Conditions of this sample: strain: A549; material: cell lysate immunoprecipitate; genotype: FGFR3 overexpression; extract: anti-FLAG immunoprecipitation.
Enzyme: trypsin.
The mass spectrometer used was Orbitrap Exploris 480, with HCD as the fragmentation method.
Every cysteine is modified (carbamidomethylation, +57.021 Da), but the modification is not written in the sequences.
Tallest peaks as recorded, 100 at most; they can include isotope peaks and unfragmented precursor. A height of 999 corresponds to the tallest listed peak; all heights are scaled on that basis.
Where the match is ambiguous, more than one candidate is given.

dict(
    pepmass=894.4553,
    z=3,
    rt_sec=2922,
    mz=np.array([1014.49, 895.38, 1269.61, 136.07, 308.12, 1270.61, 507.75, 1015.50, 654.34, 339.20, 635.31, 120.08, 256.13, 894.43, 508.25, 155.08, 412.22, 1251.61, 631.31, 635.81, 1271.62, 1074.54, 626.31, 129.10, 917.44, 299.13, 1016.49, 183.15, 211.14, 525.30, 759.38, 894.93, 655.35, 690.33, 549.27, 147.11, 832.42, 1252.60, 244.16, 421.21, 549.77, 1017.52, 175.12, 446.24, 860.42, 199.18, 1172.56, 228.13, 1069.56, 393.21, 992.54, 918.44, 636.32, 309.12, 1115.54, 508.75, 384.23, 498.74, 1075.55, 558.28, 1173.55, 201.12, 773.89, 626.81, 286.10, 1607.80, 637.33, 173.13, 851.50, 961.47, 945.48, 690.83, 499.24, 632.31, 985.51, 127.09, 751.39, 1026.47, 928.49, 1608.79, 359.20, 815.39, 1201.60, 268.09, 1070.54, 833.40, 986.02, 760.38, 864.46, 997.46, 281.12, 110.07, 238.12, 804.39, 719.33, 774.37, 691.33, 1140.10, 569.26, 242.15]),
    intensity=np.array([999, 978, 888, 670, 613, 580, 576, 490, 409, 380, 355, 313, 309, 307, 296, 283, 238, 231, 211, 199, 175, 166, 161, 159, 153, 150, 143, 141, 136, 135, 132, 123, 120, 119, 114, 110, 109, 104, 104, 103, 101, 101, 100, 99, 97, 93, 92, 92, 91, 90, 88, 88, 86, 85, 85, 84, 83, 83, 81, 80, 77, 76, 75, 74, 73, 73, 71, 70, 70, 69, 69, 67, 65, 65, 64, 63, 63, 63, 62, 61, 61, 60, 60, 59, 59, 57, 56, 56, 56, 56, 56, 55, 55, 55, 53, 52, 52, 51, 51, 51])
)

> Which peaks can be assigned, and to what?
y1 +R: 175.12
y3 +PS: 359.20
y4 +S: 446.24
y6 +GQ: 631.31
y7 +Q: 759.38
y8 +T: 860.42
y9 +G: 917.44
y10 +P: 1014.49
y10 2+: 507.75
y11 +T: 1115.54
y11 2+: 558.28
y12 +G: 1172.56
y13 +P: 1269.61
y13 2+: 635.31
y16 +PLQ: 1607.80
b3 +SGY: 308.12
b4 +I: 421.21
b7 +PSN: 719.33
b8 +I: 832.42
b10 +LE: 1074.54
y10-NH3: 997.46
y10-H2O 2+: 498.74
y11-H2O 2+: 549.27
y13-H2O: 1251.61
y13-H2O 2+: 626.31
y14-H2O 2+: 690.33
y14-NH3 2+: 690.83
b8-NH3: 815.39
a4: 393.21
internal PG-CO: 127.09
internal PG: 155.08
internal IP-CO: 183.15
internal IP: 211.14
internal NI: 228.13
internal PGT-H2O: 238.12
internal LQ: 242.15
internal PGT: 256.13
internal PSN: 299.13
internal PLQ: 339.20
internal IPSN: 412.22
internal PSNIL: 525.30
internal PGTQGQ: 569.26
internal PSNILE: 654.34
Imm-Y: 136.07
b3 M+1: 309.12
y10-H2O 2+ M+1: 499.24
y10 2+ M+1: 508.25
y10 2+ M+2: 508.75
y11-H2O 2+ M+1: 549.77
y13-H2O 2+ M+1: 626.81
y13 2+ M+1: 635.81
internal PSNILE M+1: 655.35
y14-NH3 2+ M+1: 691.33
y7 M+1: 760.38
y9 M+1: 918.44
y10 M+1: 1015.50
y10 M+2: 1016.49
b10 M+1: 1075.55
y13-H2O M+1: 1252.60
y13 M+1: 1270.61
y13 M+2: 1271.62
y16 M+1: 1608.79

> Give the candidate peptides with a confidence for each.
SGYIPSNILEPLQPGTPGTQGQSPSR - 99%